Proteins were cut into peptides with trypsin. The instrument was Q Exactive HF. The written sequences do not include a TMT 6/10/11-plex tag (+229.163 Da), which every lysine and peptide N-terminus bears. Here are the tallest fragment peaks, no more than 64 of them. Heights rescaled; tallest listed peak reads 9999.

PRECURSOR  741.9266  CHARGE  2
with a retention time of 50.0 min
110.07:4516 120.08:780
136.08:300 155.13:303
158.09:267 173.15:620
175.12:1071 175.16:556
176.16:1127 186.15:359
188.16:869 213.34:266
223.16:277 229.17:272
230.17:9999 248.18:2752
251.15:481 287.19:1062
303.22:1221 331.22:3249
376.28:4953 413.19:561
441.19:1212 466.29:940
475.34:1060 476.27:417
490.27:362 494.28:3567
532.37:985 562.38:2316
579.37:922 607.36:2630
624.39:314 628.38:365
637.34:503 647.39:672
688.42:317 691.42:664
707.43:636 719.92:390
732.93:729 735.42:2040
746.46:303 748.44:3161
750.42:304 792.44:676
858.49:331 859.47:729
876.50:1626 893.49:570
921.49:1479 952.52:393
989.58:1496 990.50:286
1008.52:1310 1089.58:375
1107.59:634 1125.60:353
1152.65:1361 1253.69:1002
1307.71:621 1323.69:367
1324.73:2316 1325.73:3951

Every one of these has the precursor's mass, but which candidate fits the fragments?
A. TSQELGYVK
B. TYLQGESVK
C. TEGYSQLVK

B fits best. A count of matched b and y ions gives 6 for A, 16 for B and 6 for C.

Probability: 99%
Annotation: 230.17 whole tag | 376.28 y1 | 494.28 b2 | 331.22 b1 | 748.44 y5 | 607.36 b3 | 562.38 y3 | 735.42 b4 | 876.50 y6 | 989.58 y7 | 921.49 b6 | 1152.65 y8 | 1008.52 b7 | 303.22 a1 | 475.34 y2 | 466.29 a2 | 579.37 a3 | 859.47 y6-NH3 | 732.93 precursor-H2O++ | 792.44 b5 | 691.42 y4 | 707.43 a4 | 1107.59 b8 | 893.49 a6 | 476.27 b2-H2O | 1089.58 b8-H2O | 858.49 y6-H2O | 136.08 imm Y | 990.50 b7-H2O